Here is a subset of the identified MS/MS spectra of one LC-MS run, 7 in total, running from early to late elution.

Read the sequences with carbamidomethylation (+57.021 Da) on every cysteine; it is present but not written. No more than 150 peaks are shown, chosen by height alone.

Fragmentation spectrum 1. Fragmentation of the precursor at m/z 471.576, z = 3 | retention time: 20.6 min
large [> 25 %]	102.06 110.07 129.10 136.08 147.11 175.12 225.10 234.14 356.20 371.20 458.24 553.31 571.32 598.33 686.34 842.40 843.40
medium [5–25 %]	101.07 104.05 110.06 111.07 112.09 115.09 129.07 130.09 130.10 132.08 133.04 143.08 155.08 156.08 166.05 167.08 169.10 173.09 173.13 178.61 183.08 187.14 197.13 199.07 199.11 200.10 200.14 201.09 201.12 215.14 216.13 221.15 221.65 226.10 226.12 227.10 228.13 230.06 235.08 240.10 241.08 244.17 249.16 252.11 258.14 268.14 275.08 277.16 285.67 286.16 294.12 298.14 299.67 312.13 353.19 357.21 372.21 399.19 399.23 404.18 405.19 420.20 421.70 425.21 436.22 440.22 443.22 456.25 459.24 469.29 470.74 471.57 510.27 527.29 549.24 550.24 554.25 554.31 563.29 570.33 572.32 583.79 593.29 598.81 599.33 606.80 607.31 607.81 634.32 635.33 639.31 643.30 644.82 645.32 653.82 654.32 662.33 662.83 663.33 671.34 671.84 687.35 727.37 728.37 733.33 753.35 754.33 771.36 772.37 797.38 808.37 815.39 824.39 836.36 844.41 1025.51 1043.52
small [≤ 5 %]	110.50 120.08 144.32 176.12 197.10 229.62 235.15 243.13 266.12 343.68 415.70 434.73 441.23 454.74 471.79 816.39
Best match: AQRLEEDLSHSK (very high)
Marked peaks: 101.07 [Q immonium] | 102.06 [E immonium] | 110.07 [H immonium] | 111.07 [H immonium M+1] | 112.09 [R-NH3 immonium] | 129.10 [y1-H2O] | 130.09 [y1-NH3] | 147.11 [y1] | 173.13 [internal-LS-CO] | 178.61 [b3++] | 183.08 [b2-NH3] | 197.10 [internal-SH-CO] | 200.10 [b2] | 201.12 [internal-LS] | 215.14 [internal-LE-CO] | 216.13 [y2-H2O] | 225.10 [internal-SH] | 226.10 [internal-SH M+1] | 229.62 [y4++] | 234.14 [y2] | 235.15 [y2 M+1] | 243.13 [internal-LE] | 277.16 [y5-H2O++] | 286.16 [y5++] | 294.12 [internal-SHS-H2O] | 299.67 [b5++] | 312.13 [internal-SHS] | 343.68 [y6++] | 353.19 [y3-H2O] | 356.20 [b3] | 357.21 [b3 M+1] | 371.20 [y3] | 372.21 [y3 M+1] | 399.19 [y7-H2O++] | 399.23 [internal-RLE] | 421.70 [b7++] | 425.21 [internal-LSHS] | 440.22 [y4-H2O] | 441.23 [y4-H2O M+1] | 458.24 [y4] | 459.24 [y4 M+1] | 469.29 [b4] | 471.57 [p+++] | 527.29 [internal-QRLE] | 553.31 [y5-H2O] | 554.31 [y5-H2O M+1] | 570.33 [a5] | 571.32 [y5] | 572.32 [y5 M+1] | 598.33 [b5] | 599.33 [b5 M+1] | 607.31 [y10++] | 607.81 [y10++ M+1] | 662.33 [y11-H2O++] | 662.83 [y11-NH3++] | 663.33 [y11-NH3++ M+1] | 671.34 [y11++] | 671.84 [y11++ M+1] | 686.34 [y6] | 687.35 [y6 M+1] | 727.37 [b6] | 728.37 [b6 M+1] | 797.38 [y7-H2O] | 815.39 [y7] | 816.39 [y7 M+1] | 824.39 [b7-H2O] | 842.40 [b7] | 843.40 [b7 M+1]

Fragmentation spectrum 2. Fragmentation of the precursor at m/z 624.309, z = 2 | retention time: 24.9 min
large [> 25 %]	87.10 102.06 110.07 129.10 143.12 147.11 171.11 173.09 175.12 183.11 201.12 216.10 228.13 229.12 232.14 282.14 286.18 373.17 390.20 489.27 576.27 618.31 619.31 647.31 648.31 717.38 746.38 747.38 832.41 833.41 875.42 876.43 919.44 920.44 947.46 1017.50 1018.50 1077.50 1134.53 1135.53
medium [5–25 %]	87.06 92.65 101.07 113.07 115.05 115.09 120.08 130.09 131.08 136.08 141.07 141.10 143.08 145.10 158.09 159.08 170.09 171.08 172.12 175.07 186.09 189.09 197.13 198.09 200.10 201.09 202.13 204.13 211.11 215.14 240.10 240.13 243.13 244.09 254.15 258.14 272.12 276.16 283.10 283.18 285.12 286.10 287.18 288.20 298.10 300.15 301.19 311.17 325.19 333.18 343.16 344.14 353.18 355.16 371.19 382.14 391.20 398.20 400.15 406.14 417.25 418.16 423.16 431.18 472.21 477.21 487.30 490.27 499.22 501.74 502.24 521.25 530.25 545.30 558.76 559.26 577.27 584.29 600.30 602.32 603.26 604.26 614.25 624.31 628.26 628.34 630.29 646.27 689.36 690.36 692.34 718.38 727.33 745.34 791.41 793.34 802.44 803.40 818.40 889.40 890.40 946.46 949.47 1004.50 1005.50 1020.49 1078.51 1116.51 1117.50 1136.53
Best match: IGGTSDVEVNEK (very high)
Marked peaks: 87.06 [N immonium] | 102.06 [E immonium] | 129.10 [y1-H2O] | 130.09 [y1-NH3] | 143.12 [a2] | 147.11 [y1] | 171.11 [b2] | 172.12 [b2 M+1] | 198.09 [internal-GGT-H2O] | 216.10 [internal-GGT] | 228.13 [b3] | 258.14 [y2-H2O] | 276.16 [y2] | 311.17 [b4-H2O] | 343.16 [internal-EVN] | 344.14 [internal-DVE] | 373.17 [y3-NH3] | 390.20 [y3] | 391.20 [y3 M+1] | 398.20 [b5-H2O] | 431.18 [internal-SDVE] | 472.21 [internal-EVNE] | 489.27 [y4] | 490.27 [y4 M+1] | 501.74 [y9-H2O++] | 502.24 [y9-H2O++ M+1] | 530.25 [y10-H2O++] | 558.76 [y11-H2O++] | 559.26 [y11-H2O++ M+1] | 600.30 [y5-H2O] | 618.31 [y5] | 619.31 [y5 M+1] | 624.31 [p++] | 717.38 [y6] | 718.38 [y6 M+1] | 832.41 [y7] | 833.41 [y7 M+1] | 919.44 [y8] | 920.44 [y8 M+1] | 1020.49 [y9] | 1077.50 [y10] | 1078.51 [y10 M+1] | 1116.51 [y11-H2O] | 1117.50 [y11-H2O M+1] | 1134.53 [y11] | 1135.53 [y11 M+1] | 1136.53 [y11 M+2]

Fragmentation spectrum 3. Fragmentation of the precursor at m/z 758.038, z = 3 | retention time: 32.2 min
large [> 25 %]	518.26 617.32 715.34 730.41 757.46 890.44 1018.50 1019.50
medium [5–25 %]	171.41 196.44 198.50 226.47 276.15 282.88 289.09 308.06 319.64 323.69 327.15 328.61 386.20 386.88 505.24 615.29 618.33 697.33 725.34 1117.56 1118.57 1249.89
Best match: AAQNSKDPNTQVGACIVNQEK (high)
Marked peaks: 276.15 [y2] | 289.09 [internal-GAC] | 386.20 [y3-H2O] | 505.24 [b10-H2O++] | 518.26 [y4] | 617.32 [y5] | 618.33 [y5 M+1] | 697.33 [b7-H2O] | 715.34 [b7] | 730.41 [y6] | 890.44 [y7] | 1018.50 [y9] | 1019.50 [y9 M+1] | 1117.56 [y10] | 1118.57 [y10 M+1]

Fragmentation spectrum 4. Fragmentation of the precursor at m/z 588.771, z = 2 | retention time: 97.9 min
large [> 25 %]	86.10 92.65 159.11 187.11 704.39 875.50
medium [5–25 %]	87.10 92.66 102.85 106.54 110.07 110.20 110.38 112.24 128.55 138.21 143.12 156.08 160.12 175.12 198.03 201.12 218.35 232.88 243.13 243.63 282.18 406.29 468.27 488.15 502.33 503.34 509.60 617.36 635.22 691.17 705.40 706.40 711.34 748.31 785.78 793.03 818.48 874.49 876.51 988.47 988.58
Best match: VSLELFGCDH (very high)
Marked peaks: 86.10 [L/I immonium] | 87.10 [L/I immonium M+1] | 110.07 [H immonium] | 156.08 [y1] | 159.11 [a2] | 160.12 [a2 M+1] | 187.11 [b2] | 201.12 [internal-SL] | 243.13 [internal-LE] | 282.18 [b3-H2O] | 488.15 [y4] | 635.22 [y5] | 748.31 [y6]

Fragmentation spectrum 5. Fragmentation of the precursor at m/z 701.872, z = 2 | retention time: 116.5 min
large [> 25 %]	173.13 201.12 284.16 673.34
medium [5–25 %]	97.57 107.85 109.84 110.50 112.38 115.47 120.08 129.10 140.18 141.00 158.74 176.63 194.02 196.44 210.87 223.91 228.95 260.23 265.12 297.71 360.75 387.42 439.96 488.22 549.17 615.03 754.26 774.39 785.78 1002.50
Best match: SITVIDTPGWWK (high)
Marked peaks: 129.10 [y1-H2O] | 173.13 [a2] | 201.12 [b2] | 284.16 [b3-H2O] | 673.34 [y5] | 774.39 [y6] | 1002.50 [y8]

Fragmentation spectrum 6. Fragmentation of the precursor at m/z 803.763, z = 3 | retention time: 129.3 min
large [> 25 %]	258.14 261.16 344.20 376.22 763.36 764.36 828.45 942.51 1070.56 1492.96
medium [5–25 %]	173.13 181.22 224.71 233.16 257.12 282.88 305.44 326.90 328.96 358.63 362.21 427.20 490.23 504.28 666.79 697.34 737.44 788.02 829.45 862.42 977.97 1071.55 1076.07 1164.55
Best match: SGLANLTAELLQQGANPNLQTQK (high)
Marked peaks: 257.12 [internal-QGA] | 258.14 [b3] | 376.22 [y3] | 504.28 [y4] | 828.45 [y7] | 829.45 [y7 M+1] | 942.51 [y8] | 1070.56 [y10] | 1071.55 [y10 M+1]

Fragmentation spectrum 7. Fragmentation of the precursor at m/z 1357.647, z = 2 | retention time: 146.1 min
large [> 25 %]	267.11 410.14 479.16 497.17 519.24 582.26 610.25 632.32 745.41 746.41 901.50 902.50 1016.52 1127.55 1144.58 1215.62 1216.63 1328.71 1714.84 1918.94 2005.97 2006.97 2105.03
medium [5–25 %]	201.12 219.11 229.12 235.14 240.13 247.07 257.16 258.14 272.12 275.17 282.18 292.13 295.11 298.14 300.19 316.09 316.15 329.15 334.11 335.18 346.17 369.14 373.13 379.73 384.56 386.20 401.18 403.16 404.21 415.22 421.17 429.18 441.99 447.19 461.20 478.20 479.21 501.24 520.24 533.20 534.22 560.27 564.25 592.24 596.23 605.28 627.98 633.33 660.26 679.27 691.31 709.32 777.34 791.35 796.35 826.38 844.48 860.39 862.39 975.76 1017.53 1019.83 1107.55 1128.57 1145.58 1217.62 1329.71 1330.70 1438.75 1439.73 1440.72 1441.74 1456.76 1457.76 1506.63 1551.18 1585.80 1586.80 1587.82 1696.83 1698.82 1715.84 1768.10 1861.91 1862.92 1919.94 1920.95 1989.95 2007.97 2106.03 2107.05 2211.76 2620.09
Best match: YMDSIVSGFEEQLAQDGVIIDEQK (very high)
Marked peaks: 201.12 [internal-SI] | 229.12 [internal-ID] | 247.07 [internal-MD] | 257.16 [y2-H2O] | 258.14 [y2-NH3] | 267.11 [a2] | 272.12 [internal-DGV] | 275.17 [y2] | 282.18 [internal-SIV-H2O] | 292.13 [internal-SGF] | 295.11 [b2] | 298.14 [internal-DSI-H2O] | 300.19 [internal-SIV] | 316.09 [internal-MDS-H2O] | 316.15 [internal-DSI] | 334.11 [internal-MDS] | 373.13 [internal-DEQ] | 386.20 [y3-H2O] | 404.21 [y3] | 410.14 [b3] | 415.22 [internal-DSIV] | 421.17 [internal-SGFE] | 447.19 [internal-MDSI] | 479.16 [b4-H2O] | 497.17 [b4] | 519.24 [y4] | 520.24 [y4 M+1] | 534.22 [internal-FEEQ] | 582.26 [a5] | 592.24 [b5-H2O] | 610.25 [b5] | 632.32 [y5] | 633.33 [y5 M+1] | 691.31 [b6-H2O] | 709.32 [b6] | 745.41 [y6] | 746.41 [y6 M+1] | 796.35 [b7] | 844.48 [y7] | 901.50 [y8] | 902.50 [y8 M+1] | 1016.52 [y9] | 1017.53 [y9 M+1] | 1127.55 [y10-NH3] | 1128.57 [y10-NH3 M+1] | 1144.58 [y10] | 1145.58 [y10 M+1] | 1215.62 [y11] | 1216.63 [y11 M+1] | 1217.62 [y11 M+2] | 1328.71 [y12] | 1329.71 [y12 M+1] | 1438.75 [y13-H2O] | 1439.73 [y13-NH3] | 1456.76 [y13] | 1457.76 [y13 M+1] | 1585.80 [y14] | 1586.80 [y14 M+1] | 1696.83 [y15-H2O] | 1714.84 [y15] | 1715.84 [y15 M+1] | 1861.91 [y16] | 1862.92 [y16 M+1] | 1918.94 [y17] | 1919.94 [y17 M+1] | 1920.95 [y17 M+2] | 2005.97 [y18] | 2006.97 [y18 M+1] | 2007.97 [y18 M+2] | 2105.03 [y19] | 2106.03 [y19 M+1] | 2107.05 [y19 M+2]

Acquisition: The sample material stems from Sparus aurata. Recorded for this sample: material: skin mucus; treatment: hypoxia. Cleavage enzyme: trypsin. Tandem mass spectra were obtained on Q Exactive.